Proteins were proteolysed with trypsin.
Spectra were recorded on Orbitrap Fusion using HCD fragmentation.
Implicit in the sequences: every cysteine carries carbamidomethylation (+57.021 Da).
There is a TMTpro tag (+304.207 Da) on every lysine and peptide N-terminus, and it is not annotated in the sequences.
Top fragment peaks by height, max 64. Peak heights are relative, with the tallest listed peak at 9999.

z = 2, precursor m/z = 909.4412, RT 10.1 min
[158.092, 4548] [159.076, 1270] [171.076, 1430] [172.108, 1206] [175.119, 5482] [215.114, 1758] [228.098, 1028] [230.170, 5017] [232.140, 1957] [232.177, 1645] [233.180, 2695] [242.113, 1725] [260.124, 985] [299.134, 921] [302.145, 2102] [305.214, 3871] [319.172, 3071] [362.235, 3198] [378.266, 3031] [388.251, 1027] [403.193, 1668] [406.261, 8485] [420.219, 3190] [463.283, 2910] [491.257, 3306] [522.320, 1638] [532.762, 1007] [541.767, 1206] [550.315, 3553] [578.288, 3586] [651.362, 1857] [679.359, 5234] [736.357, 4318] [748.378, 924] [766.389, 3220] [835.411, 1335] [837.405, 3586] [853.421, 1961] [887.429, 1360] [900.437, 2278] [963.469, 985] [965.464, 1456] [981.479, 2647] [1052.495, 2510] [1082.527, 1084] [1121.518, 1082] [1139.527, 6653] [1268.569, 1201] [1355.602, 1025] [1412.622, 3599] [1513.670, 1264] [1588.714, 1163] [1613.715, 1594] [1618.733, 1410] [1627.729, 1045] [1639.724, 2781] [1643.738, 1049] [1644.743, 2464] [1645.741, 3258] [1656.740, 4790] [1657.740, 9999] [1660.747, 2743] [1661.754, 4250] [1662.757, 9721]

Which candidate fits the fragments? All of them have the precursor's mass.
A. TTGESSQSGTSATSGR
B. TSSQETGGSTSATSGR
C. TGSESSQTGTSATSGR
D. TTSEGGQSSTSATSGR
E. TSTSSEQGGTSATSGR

C.

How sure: almost certain, 99%
Labelled peaks: 406.26 b1, 175.12 y1, 679.36 b4, 158.09 y1-NH3, 736.36 y8, 305.21 tag ion, 1412.62 y15, 578.29 y6, 837.41 y9, 550.32 b3, 491.26 y5, 766.39 b5, 420.22 y4, 319.17 y3, 378.27 a1, 463.28 b2, 981.48 b7, 1052.50 y11, 900.44 p-H2O++, 302.15 y3-NH3, 853.42 b6, 232.14 y2, 651.36 a4, 215.11 y2-NH3, 242.11 internal TGT-H2O, 403.19 y4-NH3, 522.32 a3, 965.46 y10, 835.41 b6-H2O, 159.08 internal TG, 1268.57 y13, 1082.53 b8, 1355.60 y14, 260.12 internal TGT, 963.47 b7-H2O, 748.38 b5-H2O